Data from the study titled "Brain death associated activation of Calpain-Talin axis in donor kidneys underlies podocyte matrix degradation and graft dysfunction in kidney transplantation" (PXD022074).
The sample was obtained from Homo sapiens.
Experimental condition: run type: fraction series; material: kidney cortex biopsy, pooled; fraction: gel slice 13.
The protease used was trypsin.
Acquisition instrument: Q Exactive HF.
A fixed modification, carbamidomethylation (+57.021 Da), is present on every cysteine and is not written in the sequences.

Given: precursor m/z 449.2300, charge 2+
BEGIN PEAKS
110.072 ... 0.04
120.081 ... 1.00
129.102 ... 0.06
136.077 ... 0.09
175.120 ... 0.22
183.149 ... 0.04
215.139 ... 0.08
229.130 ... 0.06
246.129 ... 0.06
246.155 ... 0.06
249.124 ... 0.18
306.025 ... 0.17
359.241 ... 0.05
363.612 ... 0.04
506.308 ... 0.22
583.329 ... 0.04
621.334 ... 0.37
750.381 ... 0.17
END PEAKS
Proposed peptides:
1. FEDFLAR 90%
Mods: none
Elemental formula: C42H60N10O12
Calculated mass: 896.4392 Da
Error: +6.9 ppm
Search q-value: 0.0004
From protein: 2-oxoglutarate dehydrogenase-like, mitochondrial (OGDHL, Q9ULD0)
Protein's organism: Homo sapiens
Order taken from the database: none
Marked peaks:
  175.12 y1
  246.16 y2
  359.24 y3
  506.31 y4
  621.33 y5
  750.38 y6
  229.13 y2-NH3
  249.12 a2
  120.08 F immonium